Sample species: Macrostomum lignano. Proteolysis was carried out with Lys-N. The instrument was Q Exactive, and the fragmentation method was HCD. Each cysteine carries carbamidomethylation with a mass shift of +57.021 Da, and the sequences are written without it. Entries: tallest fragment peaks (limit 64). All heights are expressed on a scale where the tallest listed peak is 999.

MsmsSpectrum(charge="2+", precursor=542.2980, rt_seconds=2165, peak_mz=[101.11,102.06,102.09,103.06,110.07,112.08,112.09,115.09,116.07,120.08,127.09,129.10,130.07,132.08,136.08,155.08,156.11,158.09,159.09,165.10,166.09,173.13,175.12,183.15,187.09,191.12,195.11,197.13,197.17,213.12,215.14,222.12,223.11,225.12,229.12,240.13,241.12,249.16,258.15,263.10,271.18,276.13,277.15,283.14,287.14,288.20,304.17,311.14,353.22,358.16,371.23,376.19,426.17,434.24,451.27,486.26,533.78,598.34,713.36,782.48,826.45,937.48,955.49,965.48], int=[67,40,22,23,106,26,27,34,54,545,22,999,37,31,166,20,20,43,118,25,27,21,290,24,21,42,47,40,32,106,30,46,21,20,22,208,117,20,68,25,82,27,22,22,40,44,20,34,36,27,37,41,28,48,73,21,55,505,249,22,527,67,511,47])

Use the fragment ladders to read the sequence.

The precursor at m/z 542.2980, charge 2+, has a neutral mass of 1082.581 Da.

y series, reading in from the C-terminus, initial value water plus a proton (19.018):
y1 175.12: +156.10 = R
y2 288.20: +113.08 = L/I
y3 451.27: +163.07 = Y
y4 598.34: +147.07 = F
y5 713.36: +115.02 = D
y6 826.45: +113.09 = L/I
y7 955.49: +129.04 = E
What remains between the final y ion and the whole peptide (MH+)? 128.10 = K

b ions: N-terminus first, starting mass one proton (1.007):
b2 258.15: +257.14 = a gap that could be E + K, or R + T
b3 371.23: +113.08 = L/I
b4 486.26: +115.03 = D

The spectrum matches KELDFYLR, whose calculated mass is 1082.576 Da. The mass differences alone cannot distinguish L from I.

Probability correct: 99%
Interpreted peaks:
175.12,y1
288.20,y2
451.27,y3
598.34,y4
713.36,y5
826.45,y6
955.49,y7
258.15,b2
371.23,b3
486.26,b4
158.09,y1-NH3
271.18,y2-NH3
434.24,y3-NH3
937.48,y7-H2O
240.13,b2-H2O
241.12,b2-NH3
353.22,b3-H2O
101.11,a1
533.78,parent-NH3^2+
229.12,int LD
249.16,int YL-CO
263.10,int DF
277.15,int YL
283.14,int FY-CO
311.14,int FY
358.16,int ELD
376.19,int LDF
426.17,int DFY
102.06,imm E
112.09,imm R-NH3
120.08,imm F
136.08,imm Y